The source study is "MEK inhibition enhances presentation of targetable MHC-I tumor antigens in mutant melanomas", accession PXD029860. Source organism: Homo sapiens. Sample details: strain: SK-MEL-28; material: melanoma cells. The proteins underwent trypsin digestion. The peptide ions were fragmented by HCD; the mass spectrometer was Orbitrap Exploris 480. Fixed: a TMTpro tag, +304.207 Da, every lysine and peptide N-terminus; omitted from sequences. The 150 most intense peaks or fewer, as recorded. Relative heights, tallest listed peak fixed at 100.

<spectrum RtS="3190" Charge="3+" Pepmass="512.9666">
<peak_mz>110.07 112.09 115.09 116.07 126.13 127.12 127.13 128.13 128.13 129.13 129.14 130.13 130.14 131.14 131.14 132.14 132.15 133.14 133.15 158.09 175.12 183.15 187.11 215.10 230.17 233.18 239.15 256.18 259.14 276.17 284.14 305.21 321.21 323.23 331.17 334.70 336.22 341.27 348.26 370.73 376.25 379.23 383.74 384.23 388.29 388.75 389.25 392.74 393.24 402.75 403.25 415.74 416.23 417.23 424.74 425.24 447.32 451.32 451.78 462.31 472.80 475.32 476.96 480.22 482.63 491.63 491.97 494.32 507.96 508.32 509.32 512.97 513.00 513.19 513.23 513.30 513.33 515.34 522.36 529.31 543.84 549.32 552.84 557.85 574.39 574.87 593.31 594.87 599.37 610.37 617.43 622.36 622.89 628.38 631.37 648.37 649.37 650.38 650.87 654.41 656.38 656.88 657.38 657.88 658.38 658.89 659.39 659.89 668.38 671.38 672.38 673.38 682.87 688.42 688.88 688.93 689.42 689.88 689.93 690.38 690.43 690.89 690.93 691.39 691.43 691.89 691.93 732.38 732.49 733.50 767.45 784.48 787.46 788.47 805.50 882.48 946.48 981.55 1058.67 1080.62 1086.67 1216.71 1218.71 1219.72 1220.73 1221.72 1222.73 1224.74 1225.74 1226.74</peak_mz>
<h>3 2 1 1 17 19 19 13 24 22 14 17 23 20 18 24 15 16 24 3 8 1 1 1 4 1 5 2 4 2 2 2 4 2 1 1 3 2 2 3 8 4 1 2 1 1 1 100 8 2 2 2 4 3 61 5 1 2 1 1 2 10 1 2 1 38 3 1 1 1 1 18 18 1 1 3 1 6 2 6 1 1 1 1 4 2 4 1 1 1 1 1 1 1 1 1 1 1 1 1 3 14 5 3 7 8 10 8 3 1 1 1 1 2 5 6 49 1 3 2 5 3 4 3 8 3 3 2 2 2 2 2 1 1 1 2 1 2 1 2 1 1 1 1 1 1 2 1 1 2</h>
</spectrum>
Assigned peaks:
imm. R-NH3 112.09
reporter 126.13
reporter 127.12
reporter 127.13
reporter 128.13
reporter 128.13
reporter 129.13
reporter 129.14
reporter 130.13
reporter 130.14
reporter 131.14
reporter 131.14
reporter 132.14
reporter 132.15
reporter 133.14
reporter 133.15
y1-NH3 158.09
y1 175.12
y2-NH3 259.14
y2 276.17
intact tag 305.21
a1 348.26
b1 376.25
y7-CH4SO²⁺ 392.74
y7-CH4SO²⁺ iso1 393.24
y7-H2O²⁺ 415.74
y7-NH3²⁺ 416.23
y7²⁺ 424.74
y7²⁺ iso1 425.24
a2 447.32
b6²⁺ 472.80
b2 475.32
y4 480.22
p-CH4SO³⁺ 491.63
p-CH4SO³⁺ iso1 491.97
p³⁺ 512.97
y5-CH4SO 529.31
b8²⁺ 557.85
b3 574.39
y5 593.31
b9-H2O²⁺ 622.36
b9²⁺ 631.37
b4 689.42
y6-NH3 732.38
y7-CH4SO 784.48
y8-NH3 946.48
Plausible peptides: {"AVVDVRIGM[+15.9949]TR": "99%"}
Modified residues: oxidation on M9 | Monoisotopic mass: 1535.8778 Da | Intensity explained: 72% | Bond coverage: 9 of 10 | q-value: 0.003 | Protein: Nucleolin (NCL, P19338) | Taxon: Homo sapiens | Precursor neutral mass: 1535.878 Da | Cleavage: one end was not made by the enzyme | Residues whose order the peaks leave open: V5-R6